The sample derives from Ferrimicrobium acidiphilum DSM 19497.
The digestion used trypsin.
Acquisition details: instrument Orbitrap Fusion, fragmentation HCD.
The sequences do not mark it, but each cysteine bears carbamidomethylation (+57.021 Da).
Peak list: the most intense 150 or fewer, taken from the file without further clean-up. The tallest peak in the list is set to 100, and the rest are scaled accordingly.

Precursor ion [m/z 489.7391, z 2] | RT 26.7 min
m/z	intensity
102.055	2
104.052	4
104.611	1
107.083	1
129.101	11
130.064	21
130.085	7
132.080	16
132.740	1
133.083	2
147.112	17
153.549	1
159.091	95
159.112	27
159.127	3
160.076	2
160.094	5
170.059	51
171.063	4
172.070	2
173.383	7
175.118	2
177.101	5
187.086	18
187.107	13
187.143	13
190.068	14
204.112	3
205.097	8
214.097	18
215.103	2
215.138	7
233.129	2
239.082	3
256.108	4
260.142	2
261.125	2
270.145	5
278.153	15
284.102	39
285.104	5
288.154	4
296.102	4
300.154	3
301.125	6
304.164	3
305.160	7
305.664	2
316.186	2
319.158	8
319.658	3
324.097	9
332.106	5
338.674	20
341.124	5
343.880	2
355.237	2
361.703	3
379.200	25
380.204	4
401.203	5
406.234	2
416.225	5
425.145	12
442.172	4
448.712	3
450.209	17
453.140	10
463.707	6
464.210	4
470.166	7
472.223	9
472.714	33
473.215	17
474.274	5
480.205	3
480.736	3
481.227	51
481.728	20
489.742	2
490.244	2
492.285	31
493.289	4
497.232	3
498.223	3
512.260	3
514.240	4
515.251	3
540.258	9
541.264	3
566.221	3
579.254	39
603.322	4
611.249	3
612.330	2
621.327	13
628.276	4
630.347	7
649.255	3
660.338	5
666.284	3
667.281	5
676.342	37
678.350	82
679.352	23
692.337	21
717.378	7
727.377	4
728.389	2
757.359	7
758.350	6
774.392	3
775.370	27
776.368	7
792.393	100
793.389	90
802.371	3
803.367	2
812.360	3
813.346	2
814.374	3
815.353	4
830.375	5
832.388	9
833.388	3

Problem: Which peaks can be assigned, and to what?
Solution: 792.393 = y7+ | 159.091 = imm W | 793.389 = y7+ 13C | 678.350 = y6+ | 481.227 = prec-NH3++ | 284.102 = b2-NH3+ | 492.285 = y4+ | 775.370 = y7-NH3+ | 379.200 = y3+ | 679.352 = y6+ 13C | 481.728 = prec-NH3++ 13C | 147.112 = y1+ | 278.153 = y2+ | 187.143 = int(LT-CO) | 621.327 = y5+ | 129.101 = y1-H2O+ | 776.368 = y7-NH3+ 13C | 215.138 = int(LT) | 470.166 = b4-NH3+ | 130.085 = y1-NH3+ | 301.125 = b2+ | 401.203 = int(GELT) | 474.274 = y4-H2O+ | 660.338 = y6-H2O+ | 341.124 = b3-NH3+ | 285.104 = b2-NH3+ 13C | 104.052 = imm M | 603.322 = y5-H2O+ | 493.289 = y4+ 13C | 380.204 = y3+ 13C | 300.154 = int(GEL) | 774.392 = y7-H2O+ | 480.736 = prec-H2O++ | 261.125 = y2-NH3+ | 260.142 = y2-H2O+ | 489.742 = prec++ | 490.244 = prec++ 13C | 102.055 = imm E | 172.070 = int(NG)

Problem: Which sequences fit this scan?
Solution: WNGELTMK - 0.99

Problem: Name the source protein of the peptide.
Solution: T4-like virus tail tube protein gp19 (FEAC_09130, A0A0D8FVS7), residues 64 to 71.